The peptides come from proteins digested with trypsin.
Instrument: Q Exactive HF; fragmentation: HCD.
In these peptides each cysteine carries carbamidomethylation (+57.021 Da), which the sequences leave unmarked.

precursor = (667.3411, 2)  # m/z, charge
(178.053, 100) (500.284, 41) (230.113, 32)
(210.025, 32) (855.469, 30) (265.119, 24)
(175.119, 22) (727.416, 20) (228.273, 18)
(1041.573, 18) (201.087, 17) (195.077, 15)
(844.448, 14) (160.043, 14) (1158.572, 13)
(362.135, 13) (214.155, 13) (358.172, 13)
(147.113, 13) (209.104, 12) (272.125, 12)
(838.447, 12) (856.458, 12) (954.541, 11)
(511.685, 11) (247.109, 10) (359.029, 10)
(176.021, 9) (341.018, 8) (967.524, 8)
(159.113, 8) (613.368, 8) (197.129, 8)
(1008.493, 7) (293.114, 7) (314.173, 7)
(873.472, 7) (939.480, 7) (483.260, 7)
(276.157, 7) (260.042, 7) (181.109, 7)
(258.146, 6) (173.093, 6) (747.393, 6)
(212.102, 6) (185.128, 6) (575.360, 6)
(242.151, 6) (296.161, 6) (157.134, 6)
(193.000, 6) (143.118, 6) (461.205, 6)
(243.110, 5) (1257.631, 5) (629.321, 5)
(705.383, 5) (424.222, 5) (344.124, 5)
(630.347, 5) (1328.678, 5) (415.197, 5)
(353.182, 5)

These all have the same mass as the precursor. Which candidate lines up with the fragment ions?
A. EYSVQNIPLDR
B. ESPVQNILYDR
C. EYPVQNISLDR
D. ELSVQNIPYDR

Candidate A. Totals of matched b and y ions: 8 for A, 1 for B, 3 for C and 1 for D.

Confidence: 0.99
Matched peaks: 175.119 -> y1; 265.119 -> a2; 293.114 -> b2; 362.135 -> b3-H2O; 461.205 -> b4-H2O; 483.260 -> y4-NH3; 500.284 -> y4; 613.368 -> y5; 727.416 -> y6; 838.447 -> y7-NH3; 855.469 -> y7; 954.541 -> y8; 1041.573 -> y9